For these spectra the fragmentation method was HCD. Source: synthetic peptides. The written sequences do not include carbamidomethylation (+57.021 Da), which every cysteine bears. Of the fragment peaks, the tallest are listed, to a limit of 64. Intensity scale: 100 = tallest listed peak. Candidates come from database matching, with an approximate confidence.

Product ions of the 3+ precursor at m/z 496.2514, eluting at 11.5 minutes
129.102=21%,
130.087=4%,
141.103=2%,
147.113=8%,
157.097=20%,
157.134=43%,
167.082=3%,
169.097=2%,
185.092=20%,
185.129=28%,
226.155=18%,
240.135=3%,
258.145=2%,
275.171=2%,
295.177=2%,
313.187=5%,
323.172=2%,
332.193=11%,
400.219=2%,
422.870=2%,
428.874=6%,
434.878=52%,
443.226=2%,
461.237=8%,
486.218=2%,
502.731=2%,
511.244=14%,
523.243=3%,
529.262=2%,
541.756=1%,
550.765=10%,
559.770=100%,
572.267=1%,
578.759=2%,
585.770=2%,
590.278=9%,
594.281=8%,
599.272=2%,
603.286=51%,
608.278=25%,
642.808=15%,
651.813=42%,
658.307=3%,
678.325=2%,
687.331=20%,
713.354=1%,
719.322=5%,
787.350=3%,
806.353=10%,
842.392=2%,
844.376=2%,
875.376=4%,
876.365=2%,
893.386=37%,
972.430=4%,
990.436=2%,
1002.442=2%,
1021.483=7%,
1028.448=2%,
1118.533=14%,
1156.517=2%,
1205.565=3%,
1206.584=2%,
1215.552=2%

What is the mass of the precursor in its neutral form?
Multiplying (m/z − 1.00728) by 3 gives a neutral mass of 1485.732 Da.

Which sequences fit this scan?
IAPSPKSSEEEGQK (99%)

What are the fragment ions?
y10++	559.770
y12+++	434.878
y11++	603.286
a2	157.134
y12++	651.813
y8	893.386
b2	185.129
y1-H2O	129.102
y13++	687.331
internal-PS	185.092
internal-PS-CO	157.097
internal-PK	226.155
y12-H2O++	642.808
y10	1118.533
y9++	511.244
y3	332.193
y10-H2O++	550.765
y7	806.353
y5	590.278
y4	461.237
y1	147.113
y11-H2O++	594.281
y9	1021.483
internal-SPK	313.187
y6	719.322
y8-H2O	875.376
y1-NH3	130.087
internal-PS-H2O	167.082
y11	1205.565
internal-PKSSEE	658.307
y8-NH3	876.365
y9-NH3++	502.731
y4-H2O	443.226
internal-AP	169.097
internal-SPKS	400.219
internal-PKSSE	529.262
y13-H2O++	678.325
internal-SPK-H2O	295.177
y2-NH3	258.145
internal-AP-CO	141.103
y2	275.171
y5-H2O	572.267